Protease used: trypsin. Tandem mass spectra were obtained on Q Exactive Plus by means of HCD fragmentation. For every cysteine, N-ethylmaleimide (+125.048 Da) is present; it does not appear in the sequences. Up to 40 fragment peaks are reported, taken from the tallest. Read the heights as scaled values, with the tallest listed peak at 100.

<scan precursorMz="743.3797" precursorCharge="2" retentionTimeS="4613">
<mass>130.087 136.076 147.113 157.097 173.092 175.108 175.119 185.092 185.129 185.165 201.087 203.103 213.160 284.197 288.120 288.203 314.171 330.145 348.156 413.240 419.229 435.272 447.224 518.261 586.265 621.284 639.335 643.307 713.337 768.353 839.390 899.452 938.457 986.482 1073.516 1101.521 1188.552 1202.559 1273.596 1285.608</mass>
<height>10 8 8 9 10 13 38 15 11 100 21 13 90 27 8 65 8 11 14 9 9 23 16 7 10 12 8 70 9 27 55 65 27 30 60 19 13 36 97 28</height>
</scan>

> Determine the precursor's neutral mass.
Taking the proton mass 1.00728 off the m/z and then multiplying by 2 gives 1484.745 Da.

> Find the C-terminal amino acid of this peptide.
Lysine, i.e. K.

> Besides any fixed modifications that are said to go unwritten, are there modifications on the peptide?
No, none.

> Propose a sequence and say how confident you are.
{"VLAESSPYYESLK": "confident, 99%"}

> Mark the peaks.
y1 147.113, y5 639.335, y7 899.452, y8 986.482, y9 1073.516, y10 1202.559, y11 1273.596, b2 213.160, b3 284.197, b4 413.240, y1-NH3 130.087, a2 185.165, internal-SP-CO 157.097, internal-AE-CO 173.092, internal-SP 185.092, internal-LA 185.129, internal-AE 201.087, internal-AES 288.120, internal-LAE 314.171, internal-SPY-H2O 330.145, internal-SPY 348.156, immonium Y 136.076

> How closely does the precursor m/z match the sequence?
Compared with the calculated m/z (743.3772), the error amounts to +3.3 ppm.

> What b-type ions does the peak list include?
b2, b3 and b4.